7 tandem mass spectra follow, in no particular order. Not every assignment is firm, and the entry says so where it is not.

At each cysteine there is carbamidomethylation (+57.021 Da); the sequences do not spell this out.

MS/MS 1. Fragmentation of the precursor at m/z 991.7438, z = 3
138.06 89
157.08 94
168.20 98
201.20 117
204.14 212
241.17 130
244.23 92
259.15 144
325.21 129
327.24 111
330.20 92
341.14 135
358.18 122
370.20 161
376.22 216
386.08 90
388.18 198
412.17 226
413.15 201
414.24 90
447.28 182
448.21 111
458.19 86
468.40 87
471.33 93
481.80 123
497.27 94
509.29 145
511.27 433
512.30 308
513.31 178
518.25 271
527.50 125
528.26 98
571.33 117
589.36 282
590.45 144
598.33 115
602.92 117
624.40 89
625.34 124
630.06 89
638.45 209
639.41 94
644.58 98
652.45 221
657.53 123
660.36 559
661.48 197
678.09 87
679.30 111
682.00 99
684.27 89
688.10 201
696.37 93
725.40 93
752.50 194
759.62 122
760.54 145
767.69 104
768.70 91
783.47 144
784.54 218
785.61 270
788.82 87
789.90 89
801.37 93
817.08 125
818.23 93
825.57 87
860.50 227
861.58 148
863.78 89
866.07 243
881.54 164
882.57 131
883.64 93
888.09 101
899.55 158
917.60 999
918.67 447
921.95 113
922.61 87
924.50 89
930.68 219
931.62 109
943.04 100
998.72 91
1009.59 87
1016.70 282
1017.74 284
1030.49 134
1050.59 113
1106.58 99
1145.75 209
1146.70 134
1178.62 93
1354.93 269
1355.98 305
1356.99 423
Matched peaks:
* 204.14 = y2
* 376.22 = y4
* 447.28 = y5
* 518.25 = y6
* 589.36 = y7
* 660.36 = y8
* 860.50 = y10
* 917.60 = y11
* 1016.70 = y12
* 1145.75 = y13
* 602.92 = b10++
* 358.18 = y4-H2O
* 571.33 = y7-H2O
* 899.55 = y11-H2O
* 509.29 = b5-H3PO4
* 866.07 = b16-H3PO4++
* 801.37 = b15-H3PO4++ or y18-H3PO4++
* 590.45 = y7 isotope
* 661.48 = y8 isotope
* 861.58 = y10 isotope
* 918.67 = y11 isotope
* 1146.70 = y13 isotope
Putative IDs: {"AIS[+79.9663]VRGDS[+79.9663]EEAS[+79.9663]GAEEEVGTVAAAATAGK": "confident, 99%"}
Molecular formula: C111H188N33O56P3; Intensity explained: 34%

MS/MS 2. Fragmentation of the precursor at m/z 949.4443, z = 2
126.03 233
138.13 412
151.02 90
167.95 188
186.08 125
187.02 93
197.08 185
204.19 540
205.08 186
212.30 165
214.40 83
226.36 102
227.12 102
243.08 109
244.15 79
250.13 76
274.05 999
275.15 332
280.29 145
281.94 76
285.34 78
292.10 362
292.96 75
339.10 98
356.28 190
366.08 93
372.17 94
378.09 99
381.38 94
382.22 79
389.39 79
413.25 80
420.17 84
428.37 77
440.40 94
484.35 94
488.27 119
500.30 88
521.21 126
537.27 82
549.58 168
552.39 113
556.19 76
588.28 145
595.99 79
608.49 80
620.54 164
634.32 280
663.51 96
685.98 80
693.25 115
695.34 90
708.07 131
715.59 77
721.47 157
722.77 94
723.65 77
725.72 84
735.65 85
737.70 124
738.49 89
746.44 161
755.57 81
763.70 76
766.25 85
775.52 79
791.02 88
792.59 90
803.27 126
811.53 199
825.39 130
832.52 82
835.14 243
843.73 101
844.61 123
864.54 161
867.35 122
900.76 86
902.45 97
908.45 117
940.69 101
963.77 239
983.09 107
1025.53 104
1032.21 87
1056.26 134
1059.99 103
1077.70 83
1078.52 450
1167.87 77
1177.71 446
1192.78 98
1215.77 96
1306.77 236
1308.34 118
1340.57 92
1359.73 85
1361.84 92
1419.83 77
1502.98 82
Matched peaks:
* 620.54 = y6
* 864.54 = y8
* 1078.52 = y10
* 1177.71 = y11
* 1306.77 = y12
* 1419.83 = y13
* 721.47 = b6
* 280.29 = b3-H3PO4
* 381.38 = b4-H3PO4
* 1359.73 = b12-H2O
* 792.59 = a7
* 900.76 = prec-H3PO4++
* 940.69 = prec-H2O++
Putative IDs: {"IPS[+79.9663]TLEVDVEDVTASSR": "probable, 85%", "IPST[+79.9663]LEVDVEDVTASSR": "unlikely, 15%"}
The doubt is over which residue is modified.
Molecular formula: C76H129N20O34P; Intensity explained: 16%

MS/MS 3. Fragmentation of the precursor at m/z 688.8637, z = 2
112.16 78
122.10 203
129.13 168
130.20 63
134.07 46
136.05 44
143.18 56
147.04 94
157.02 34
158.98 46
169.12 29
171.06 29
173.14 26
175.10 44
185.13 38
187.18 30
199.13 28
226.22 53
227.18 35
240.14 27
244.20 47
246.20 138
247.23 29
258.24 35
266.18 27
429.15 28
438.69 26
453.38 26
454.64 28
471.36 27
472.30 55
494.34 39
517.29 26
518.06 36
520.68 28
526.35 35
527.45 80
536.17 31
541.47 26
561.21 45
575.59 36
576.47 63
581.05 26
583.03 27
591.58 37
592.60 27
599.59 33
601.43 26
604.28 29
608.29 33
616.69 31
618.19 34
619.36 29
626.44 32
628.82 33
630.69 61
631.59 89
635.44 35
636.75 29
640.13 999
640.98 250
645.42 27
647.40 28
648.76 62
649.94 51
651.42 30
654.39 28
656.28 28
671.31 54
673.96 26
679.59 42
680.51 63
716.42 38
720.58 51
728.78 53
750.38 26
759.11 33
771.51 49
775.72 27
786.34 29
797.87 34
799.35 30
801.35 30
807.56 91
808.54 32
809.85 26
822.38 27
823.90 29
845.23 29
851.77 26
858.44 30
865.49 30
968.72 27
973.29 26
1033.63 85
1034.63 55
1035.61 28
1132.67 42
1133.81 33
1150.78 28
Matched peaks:
* 147.04 = y1
* 246.20 = y2
* 471.36 = y4
* 536.17 = b4
* 129.13 = y1-H2O
* 240.14 = b2-H2O
* 608.29 = b6-H3PO4
* 1033.63 = b10-H3PO4
* 1132.67 = b11-H3PO4
* 640.13 = prec-H3PO4++
* 1133.81 = b11-H3PO4 isotope
Putative IDs: {"EQPT[+79.9663]GIVTKPVK": "probable, 85%", "EQPTGIVT[+79.9663]KPVK": "unlikely, 10%"}
The doubt is over which residue is modified.
Molecular formula: C58H102N15O21P; Intensity explained: 31%

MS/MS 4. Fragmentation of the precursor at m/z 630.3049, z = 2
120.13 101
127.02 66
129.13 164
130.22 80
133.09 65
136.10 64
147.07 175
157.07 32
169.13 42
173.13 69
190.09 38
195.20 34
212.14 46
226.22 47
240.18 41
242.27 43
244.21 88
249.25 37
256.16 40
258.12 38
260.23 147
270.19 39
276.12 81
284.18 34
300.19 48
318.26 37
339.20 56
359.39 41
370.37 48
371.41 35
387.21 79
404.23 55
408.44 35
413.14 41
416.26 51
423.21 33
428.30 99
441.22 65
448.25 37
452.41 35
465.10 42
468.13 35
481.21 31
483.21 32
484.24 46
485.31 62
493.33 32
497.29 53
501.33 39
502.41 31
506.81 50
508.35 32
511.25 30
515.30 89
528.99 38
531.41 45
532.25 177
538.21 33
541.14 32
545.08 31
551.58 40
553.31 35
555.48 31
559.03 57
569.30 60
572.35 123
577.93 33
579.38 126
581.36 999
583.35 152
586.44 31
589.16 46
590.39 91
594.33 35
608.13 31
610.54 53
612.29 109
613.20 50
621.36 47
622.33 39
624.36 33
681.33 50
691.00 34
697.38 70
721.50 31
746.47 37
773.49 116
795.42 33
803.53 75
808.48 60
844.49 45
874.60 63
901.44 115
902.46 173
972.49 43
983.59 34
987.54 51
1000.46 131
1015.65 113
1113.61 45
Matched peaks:
* 147.07 = y1
* 260.23 = y2
* 359.39 = y3
* 416.26 = y4
* 579.38 = y5
* 270.19 = b2
* 681.33 = b5
* 844.49 = b6
* 901.44 = b7
* 1000.46 = b8
* 1113.61 = b9
* 339.20 = b3-H3PO4
* 583.35 = b5-H3PO4
* 746.47 = b6-H3PO4
* 803.53 = b7-H3PO4
* 902.46 = b8-H3PO4
* 1015.65 = b9-H3PO4
* 129.13 = a1 or y1-H2O
* 581.36 = prec-H3PO4++
* 136.10 = immonium Y
Putative IDs: {"RLS[+79.9663]EDYGVLK": "probable, 90%"}
Molecular formula: C52H87N14O20P; Intensity explained: 41%

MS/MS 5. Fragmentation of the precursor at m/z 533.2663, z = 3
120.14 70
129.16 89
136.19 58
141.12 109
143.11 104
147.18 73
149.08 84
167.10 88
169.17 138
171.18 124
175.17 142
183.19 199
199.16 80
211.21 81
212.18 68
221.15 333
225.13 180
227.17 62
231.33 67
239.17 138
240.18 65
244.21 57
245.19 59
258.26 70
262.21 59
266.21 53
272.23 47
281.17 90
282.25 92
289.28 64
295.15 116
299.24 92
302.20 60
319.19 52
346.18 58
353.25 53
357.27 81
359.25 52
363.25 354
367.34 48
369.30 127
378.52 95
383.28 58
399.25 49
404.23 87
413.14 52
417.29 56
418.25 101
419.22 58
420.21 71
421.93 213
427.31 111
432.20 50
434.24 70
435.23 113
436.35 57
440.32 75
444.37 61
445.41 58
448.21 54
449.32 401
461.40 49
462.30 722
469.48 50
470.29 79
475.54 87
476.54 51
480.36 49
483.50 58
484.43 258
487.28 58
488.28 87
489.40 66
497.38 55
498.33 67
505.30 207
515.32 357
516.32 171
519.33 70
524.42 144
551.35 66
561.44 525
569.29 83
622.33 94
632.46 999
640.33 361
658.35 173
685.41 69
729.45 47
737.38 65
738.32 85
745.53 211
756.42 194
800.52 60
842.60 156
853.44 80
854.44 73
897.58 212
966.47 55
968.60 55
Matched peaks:
* 175.17 = y1
* 262.21 = y2
* 363.25 = y3
* 462.30 = y4
* 561.44 = y5
* 632.46 = y6
* 745.53 = y7
* 842.60 = y8
* 421.93 = y8++
* 685.41 = b6
* 756.42 = b7
* 853.44 = b8
* 427.31 = b8++
* 966.47 = b9
* 244.21 = y2-H2O
* 245.19 = y2-NH3
* 444.37 = y4-H2O
* 258.26 = b3-H3PO4
* 357.27 = b4-H3PO4
* 658.35 = b7-H3PO4
* 738.32 = b7-H2O
* 418.25 = b8-H2O++
* 470.29 = b10-H3PO4++
* 227.17 = a2
* 378.52 = b8-H3PO4++ or b7++
Putative IDs: {"S[+79.9663]STVTEAPIAVVTSR": "possible, 40%", "SS[+79.9663]TVTEAPIAVVTSR": "unlikely, 30%", "SST[+79.9663]VTEAPIAVVTSR": "unlikely, 15%", "SSTVT[+79.9663]EAPIAVVTSR": "unlikely, 10%"}
The doubt is over which residue is modified.

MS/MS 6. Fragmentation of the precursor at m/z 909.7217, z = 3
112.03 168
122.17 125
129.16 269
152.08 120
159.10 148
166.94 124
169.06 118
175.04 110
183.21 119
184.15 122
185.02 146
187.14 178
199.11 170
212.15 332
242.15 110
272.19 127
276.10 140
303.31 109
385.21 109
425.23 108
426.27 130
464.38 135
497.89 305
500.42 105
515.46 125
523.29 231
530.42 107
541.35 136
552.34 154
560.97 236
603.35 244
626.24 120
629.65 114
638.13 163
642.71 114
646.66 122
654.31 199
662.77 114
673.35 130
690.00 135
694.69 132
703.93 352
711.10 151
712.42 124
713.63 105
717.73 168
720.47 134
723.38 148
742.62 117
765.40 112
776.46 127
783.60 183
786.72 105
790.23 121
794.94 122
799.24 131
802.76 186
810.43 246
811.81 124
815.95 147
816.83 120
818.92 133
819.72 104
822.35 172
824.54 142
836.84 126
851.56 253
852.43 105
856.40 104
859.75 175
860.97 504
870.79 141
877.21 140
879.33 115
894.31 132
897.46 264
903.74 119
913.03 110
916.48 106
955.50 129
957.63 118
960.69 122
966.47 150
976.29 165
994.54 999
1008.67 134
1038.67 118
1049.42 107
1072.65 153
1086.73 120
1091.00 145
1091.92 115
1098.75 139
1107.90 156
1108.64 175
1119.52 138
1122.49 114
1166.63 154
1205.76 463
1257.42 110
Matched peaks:
* 523.29 = y4
* 723.38 = y6
* 810.43 = y7
* 994.54 = y9
* 497.89 = y9++
* 1108.64 = y10
* 1205.76 = y11
* 187.14 = b2
* 541.35 = b5
* 654.31 = b6
* 1038.67 = b20++
* 765.40 = b7-H2O
* 1166.63 = b11-H2O
* 897.46 = y8 or b8
* 877.21 = prec-H3PO4+++
Putative IDs: {"SVCGHLENTSVGNS[+79.9663]PNPSSAENSFR": "possible, 45%", "SVCGHLENTS[+79.9663]VGNSPNPSSAENSFR": "unlikely, 30%", "SVCGHLENT[+79.9663]SVGNSPNPSSAENSFR": "unlikely, 20%"}
The doubt is over which residue is modified.

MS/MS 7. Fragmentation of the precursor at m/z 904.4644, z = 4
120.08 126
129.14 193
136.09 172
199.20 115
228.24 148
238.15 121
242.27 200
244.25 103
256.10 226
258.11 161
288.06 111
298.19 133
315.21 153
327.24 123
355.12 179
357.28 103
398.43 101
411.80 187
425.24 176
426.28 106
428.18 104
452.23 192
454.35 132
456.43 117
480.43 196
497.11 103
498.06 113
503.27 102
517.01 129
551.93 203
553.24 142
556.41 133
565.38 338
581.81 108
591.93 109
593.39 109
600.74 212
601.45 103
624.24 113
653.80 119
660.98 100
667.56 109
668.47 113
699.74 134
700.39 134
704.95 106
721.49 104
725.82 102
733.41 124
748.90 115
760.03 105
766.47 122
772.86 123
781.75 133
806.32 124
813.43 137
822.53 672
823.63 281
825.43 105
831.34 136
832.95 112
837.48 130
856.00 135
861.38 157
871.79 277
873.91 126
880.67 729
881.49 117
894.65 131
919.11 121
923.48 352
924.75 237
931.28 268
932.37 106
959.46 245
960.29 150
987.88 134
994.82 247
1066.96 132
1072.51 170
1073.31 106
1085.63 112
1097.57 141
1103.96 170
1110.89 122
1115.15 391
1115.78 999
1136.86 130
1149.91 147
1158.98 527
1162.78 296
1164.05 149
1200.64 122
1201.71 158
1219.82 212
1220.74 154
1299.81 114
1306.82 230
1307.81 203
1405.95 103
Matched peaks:
* 425.24 = y3
* 822.53 = y7
* 923.48 = y8
* 994.82 = y9
* 498.06 = y9++
* 1162.78 = y11
* 1219.82 = y12
* 1306.82 = y13
* 1405.95 = y14
* 781.75 = y16++
* 931.28 = y19++
* 987.88 = y20++
* 1066.96 = y22++
* 1115.15 = y23++
* 1158.98 = y24++
* 831.34 = b8
* 959.46 = b9
* 480.43 = b9++
* 1072.51 = b10
* 565.38 = b11++
* 1200.64 = b12
* 1299.81 = b13
* 700.39 = b7-H2O
* 813.43 = b8-H2O
* 551.93 = b12-H3PO4++
* 1149.91 = b25-H3PO4++ or y24-H2O++
* 1201.71 = b13-H3PO4 or y12-H2O
* 823.63 = y7 isotope
* 960.29 = b9 isotope
* 1220.74 = y12 isotope
* 1307.81 = y13 isotope
Putative IDs: {"AHSS[+79.9663]PASLQLGAVSPGTLTPTGVVSGPAATPTAQHLR": "likely, 70%", "AHS[+79.9663]SPASLQLGAVSPGTLTPTGVVSGPAATPTAQHLR": "unlikely, 25%"}
The doubt is over which residue is modified.

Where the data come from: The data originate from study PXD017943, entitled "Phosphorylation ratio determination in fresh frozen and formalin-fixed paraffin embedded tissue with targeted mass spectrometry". The analysed material came from Homo sapiens. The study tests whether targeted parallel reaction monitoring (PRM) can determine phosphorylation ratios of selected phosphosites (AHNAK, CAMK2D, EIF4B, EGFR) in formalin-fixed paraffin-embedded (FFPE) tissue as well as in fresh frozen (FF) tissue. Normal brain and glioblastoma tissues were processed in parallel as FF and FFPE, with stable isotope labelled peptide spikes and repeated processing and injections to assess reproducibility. Recorded on Orbitrap Fusion Lumos. Fragment tolerance: 0.5 m/z.